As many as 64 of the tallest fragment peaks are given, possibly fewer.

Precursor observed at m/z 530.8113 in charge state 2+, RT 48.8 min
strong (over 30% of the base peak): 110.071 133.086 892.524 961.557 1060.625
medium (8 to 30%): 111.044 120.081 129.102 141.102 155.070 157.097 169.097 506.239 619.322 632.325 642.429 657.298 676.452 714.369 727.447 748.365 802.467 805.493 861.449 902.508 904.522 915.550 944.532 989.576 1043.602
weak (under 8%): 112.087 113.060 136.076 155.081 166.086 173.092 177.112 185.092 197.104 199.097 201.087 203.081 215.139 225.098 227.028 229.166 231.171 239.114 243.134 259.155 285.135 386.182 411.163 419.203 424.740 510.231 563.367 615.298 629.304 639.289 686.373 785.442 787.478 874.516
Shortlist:
1. APSELLRKF (99%)
Elemental formula: C49H81N13O13
Monoisotopic mass: 1059.6077 Da
Error: +0.3 ppm
Share of listed intensity explained: 25%
Source protein: DnaJ homolog subfamily C member 12 (DNAJC12, Q9UKB3)
Location: 185-193
Precursor neutral mass: 1059.608 Da
Peaks accounted for: 112.087 [imm. R-NH3]; 120.081 [imm. F]; 141.102 [a2]; 166.086 [y1]; 169.097 [b2]; 563.367 [y4]; 676.452 [y5]; 787.478 [y6-H2O]; 805.493 [y6]; 874.516 [y7-H2O]; 892.524 [y7]; 989.576 [y8]

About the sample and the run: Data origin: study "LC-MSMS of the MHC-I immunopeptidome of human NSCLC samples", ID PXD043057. The sample originates from Homo sapiens. There was no protease digestion in this experiment. The instrument in this experiment was orbitrap.